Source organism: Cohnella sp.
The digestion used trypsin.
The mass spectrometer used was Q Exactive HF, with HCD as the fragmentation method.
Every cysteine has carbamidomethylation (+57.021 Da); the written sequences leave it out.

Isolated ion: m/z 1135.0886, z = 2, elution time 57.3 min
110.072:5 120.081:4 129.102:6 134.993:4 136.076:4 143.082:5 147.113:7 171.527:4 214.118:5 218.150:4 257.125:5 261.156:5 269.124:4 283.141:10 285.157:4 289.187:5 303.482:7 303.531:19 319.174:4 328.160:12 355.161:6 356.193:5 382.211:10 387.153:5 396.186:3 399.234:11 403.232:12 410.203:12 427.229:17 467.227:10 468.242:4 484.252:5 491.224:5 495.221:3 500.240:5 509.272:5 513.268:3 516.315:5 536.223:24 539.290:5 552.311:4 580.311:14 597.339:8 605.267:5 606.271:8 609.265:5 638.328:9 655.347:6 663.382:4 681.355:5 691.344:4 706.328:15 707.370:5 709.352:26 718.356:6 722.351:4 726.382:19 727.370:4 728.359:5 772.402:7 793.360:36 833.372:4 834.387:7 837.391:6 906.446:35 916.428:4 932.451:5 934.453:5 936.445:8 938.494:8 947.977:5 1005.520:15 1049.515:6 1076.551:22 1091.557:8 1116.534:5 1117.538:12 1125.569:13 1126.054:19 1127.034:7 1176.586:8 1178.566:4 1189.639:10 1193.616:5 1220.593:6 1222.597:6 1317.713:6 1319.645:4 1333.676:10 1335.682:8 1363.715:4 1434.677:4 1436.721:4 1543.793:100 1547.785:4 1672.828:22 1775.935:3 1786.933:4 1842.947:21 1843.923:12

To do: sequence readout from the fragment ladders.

With m/z 1135.0886 and charge 2+, the precursor has a neutral mass of 2268.163 Da.

Series: y; read from: C-terminus; start: water plus a proton (19.018):
y(n) 319.174: +300.156 = a stretch that the mass alone does not identify
y(n) 536.223: +217.049 = perhaps C(+57.02) + G (order unknown)
y(n) 706.328: +170.105 = perhaps A + V, or G + L/I (order unknown)
y(n) 793.360: +87.032 = S
y(n) 906.446: +113.086 = L/I
y(n) 1005.520: +99.074 = V
y(n) 1076.551: +71.031 = A
y(n) 1189.639: +113.088 = L/I
y(n) 1317.713: +128.074 = Q
y(n) 1543.793: +226.080 = perhaps E + P (order unknown)
y(n) 1672.828: +129.035 = E
y(n) 1842.947: +170.119 = perhaps A + V, or G + L/I (order unknown)
Difference between MH+ and the last y ion: 426.22 = a stretch that the mass alone does not identify

Stepping through the b ions from the N-terminus, beginning from a proton (1.007):
b2 143.082: +142.075 = a gap consistent with A + A
b3 214.118: +71.036 = A
b4 328.160: +114.042 = N
b5 427.229: +99.069 = V
b6 484.252: +57.023 = G
b7 597.339: +113.087 = L/I
b8 726.382: +129.043 = E
b(n) 1193.616: +467.234 = a stretch that the mass alone does not identify
b(n) 1363.715: +170.099 = perhaps A + V, or G + L/I (order unknown)

These steps get as far as [142.075 Da]ANVGLE[226.080 Da]QLAVLS[170.105 Da][217.049 Da][300.156 Da], leaving the gaps open. Any L could be I.

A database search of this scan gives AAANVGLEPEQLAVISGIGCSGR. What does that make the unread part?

AA accounts for the 142.075 gap (calc. 142.074).
PE accounts for the 226.080 gap (calc. 226.095).
GI accounts for the 170.105 gap (calc. 170.106).
GC[Carbamidomethyl] accounts for the 217.049 gap (calc. 217.052).
SGR accounts for the 300.156 gap (calc. 300.155).
The whole peptide comes to 2268.153 Da, against 2268.163 measured.

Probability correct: 99%
Fragment ions: 319.17: y3, 536.22: y5, 706.33: y7, 793.36: y8, 906.45: y9, 1005.52: y10, 1076.55: y11, 1189.64: y12, 1317.71: y13, 1543.79: y15, 772.40: y15++, 1672.83: y16, 1842.95: y18, 143.08: b2, 214.12: b3, 328.16: b4, 427.23: b5, 484.25: b6, 597.34: b7, 726.38: b8, 1193.62: b12, 1363.72: b14, 410.20: b5-NH3, 467.23: b6-NH3, 580.31: b7-NH3, 709.35: b8-NH3, 934.45: b10-H2O, 1176.59: b12-NH3, 399.23: a5, 257.13: internal-AAN, 285.16: internal-ANV, 355.16: internal-PEQ, 356.19: internal-AANV